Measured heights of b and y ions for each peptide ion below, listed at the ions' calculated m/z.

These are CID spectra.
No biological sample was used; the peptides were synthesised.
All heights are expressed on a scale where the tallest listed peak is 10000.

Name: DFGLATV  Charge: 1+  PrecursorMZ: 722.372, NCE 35
263.103 / 400 [b2]
290.171 / 100 [y3]
320.124 / 1600 [b3]
403.255 / 200 [y4]
433.208 / 2400 [b4]
460.277 / 600 [y5]
504.245 / 8999 [b5]
605.293 / 10000 [b6]
607.345 / 100 [y6]

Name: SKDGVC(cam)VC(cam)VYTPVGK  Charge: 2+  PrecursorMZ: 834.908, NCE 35
303.203 / 200 [y3]
331.161 / 700 [b3]
373.679 / 100 [b7(2+)]
382.221 / 600 [y7(2+)]
388.183 / 200 [b4]
400.255 / 4900 [y4]
487.251 / 1600 [b5]
501.303 / 2200 [y5]
503.228 / 200 [b9(2+)]
591.786 / 200 [y10(2+)]
635.284 / 100 [b11(2+)]
647.282 / 1100 [b6]
664.366 / 3000 [y6]
683.810 / 300 [b12(2+)]
727.344 / 100 [y13(2+)]
746.350 / 3000 [b7]
763.435 / 1700 [y7]
791.392 / 800 [y14(2+)]
906.381 / 1100 [b8]
923.466 / 6299 [y8]
1005.449 / 2200 [b9]
1022.534 / 2700 [y9]
1168.513 / 2800 [b10]
1182.565 / 10000 [y10]
1269.560 / 7300 [b11]
1281.633 / 800 [y11]
1338.654 / 3401 [y12]
1366.613 / 100 [b12]
1453.681 / 4099 [y13]
1465.681 / 2000 [b13]
1522.703 / 500 [b14]

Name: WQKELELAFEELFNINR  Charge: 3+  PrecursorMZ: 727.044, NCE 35
258.648 / 200 [y4(2+)]
286.645 / 100 [b4(2+)]
289.162 / 1899 [y2]
315.145 / 400 [b2]
332.182 / 300 [y5(2+)]
388.724 / 300 [y6(2+)]
402.246 / 1500 [y3]
407.708 / 200 [b6(2+)]
443.240 / 500 [b3]
453.246 / 200 [y7(2+)]
464.250 / 700 [b7(2+)]
499.769 / 2600 [b8(2+)]
516.289 / 6401 [y4]
517.767 / 1400 [y8(2+)]
572.283 / 300 [b4]
573.303 / 1801 [b9(2+)]
591.301 / 2100 [y9(2+)]
626.820 / 700 [y10(2+)]
637.824 / 3000 [b10(2+)]
663.357 / 10000 [y5]
683.362 / 1899 [y11(2+)]
685.367 / 1899 [b5]
702.346 / 4900 [b11(2+)]
747.883 / 200 [y12(2+)]
758.888 / 5200 [b12(2+)]
776.441 / 3201 [y6]
804.425 / 600 [y13(2+)]
814.409 / 1300 [b6]
832.422 / 7500 [b13(2+)]
868.946 / 500 [y14(2+)]
889.443 / 5898 [b14(2+)]
905.484 / 2500 [y7]
927.493 / 1600 [b7]
932.994 / 1200 [y15(2+)]
945.985 / 7002 [b15(2+)]
997.023 / 300 [y16(2+)]
998.531 / 2300 [b8]
1003.007 / 6099 [b16(2+)]
1034.526 / 1300 [y8]
1145.599 / 800 [b9]
1181.595 / 600 [y9]
1274.642 / 300 [b10]
1403.684 / 300 [b11]

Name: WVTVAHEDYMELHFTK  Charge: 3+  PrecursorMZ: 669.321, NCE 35
286.155 / 400 [b2]
387.203 / 200 [b3]
395.229 / 200 [y3]
453.231 / 200 [y7(2+)]
532.288 / 600 [y4]
534.763 / 1200 [y8(2+)]
616.774 / 100 [b10(2+)]
645.372 / 400 [y5]
656.798 / 100 [y10(2+)]
725.327 / 700 [y11(2+)]
737.837 / 200 [b12(2+)]
760.846 / 1000 [y12(2+)]
774.414 / 500 [y6]
806.367 / 200 [b13(2+)]
810.380 / 800 [y13(2+)]
860.904 / 10000 [y14(2+)]
879.901 / 200 [b14(2+)]
905.455 / 200 [y7]
910.438 / 1100 [y15(2+)]
930.425 / 400 [b15(2+)]
938.437 / 300 [b8]

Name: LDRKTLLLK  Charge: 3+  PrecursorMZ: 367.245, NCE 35
147.113 / 1184 [y1]
187.144 / 921 [y3(2+)]
229.118 / 2500 [b2]
243.686 / 526 [y4(2+)]
257.161 / 1974 [b4(2+)]
260.197 / 789 [y2]
294.210 / 658 [y5(2+)]
307.685 / 1710 [b5(2+)]
358.257 / 789 [y6(2+)]
373.281 / 1974 [y3]
385.219 / 263 [b3]
420.769 / 2106 [b7(2+)]
436.308 / 10000 [y7(2+)]
477.311 / 3157 [b8(2+)]
486.365 / 6445 [y4]
493.821 / 4736 [y8(2+)]
513.314 / 3552 [b4]
587.413 / 789 [y5]
614.362 / 263 [b5]
727.446 / 395 [b6]
840.530 / 263 [b7]

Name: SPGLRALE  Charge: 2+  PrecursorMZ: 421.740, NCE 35
148.060 / 2400 [y1]
185.092 / 3601 [b2]
242.114 / 1000 [b3]
256.153 / 300 [b5(2+)]
261.145 / 700 [y2]
291.672 / 100 [b6(2+)]
329.698 / 1300 [y6(2+)]
332.182 / 300 [y3]
348.214 / 4500 [b7(2+)]
355.198 / 1200 [b4]
378.224 / 10000 [y7(2+)]
488.283 / 2900 [y4]
511.299 / 1400 [b5]
582.336 / 1000 [b6]
601.367 / 1100 [y5]
658.388 / 8501 [y6]
695.420 / 5898 [b7]
755.441 / 400 [y7]

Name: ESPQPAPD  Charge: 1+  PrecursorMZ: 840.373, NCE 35
399.187 / 3701 [y4]
442.193 / 100 [b4]
610.283 / 3601 [b6]
624.299 / 10000 [y6]

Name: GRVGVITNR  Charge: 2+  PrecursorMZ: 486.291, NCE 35
175.119 / 4199 [y1]
185.614 / 200 [b4(2+)]
214.130 / 3601 [b2]
289.162 / 1100 [y2]
313.198 / 1100 [b3]
342.214 / 200 [b7(2+)]
370.220 / 500 [b4]
379.730 / 400 [y7(2+)]
390.210 / 4099 [y3]
399.235 / 400 [b8(2+)]
457.780 / 1200 [y8(2+)]
469.288 / 7402 [b5]
503.294 / 6299 [y4]
582.372 / 7402 [b6]
602.362 / 2200 [y5]
659.383 / 10000 [y6]
683.420 / 3201 [b7]
758.452 / 9702 [y7]
797.463 / 5698 [b8]

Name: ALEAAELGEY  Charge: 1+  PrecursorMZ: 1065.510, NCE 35
314.171 / 100 [b3]
385.208 / 200 [b4]
456.245 / 300 [b5]
585.288 / 1600 [b6]
610.272 / 400 [y5]
681.309 / 300 [y6]
698.372 / 3201 [b7]
752.346 / 300 [y7]
755.393 / 2300 [b8]
881.389 / 300 [y8]
884.436 / 10000 [b9]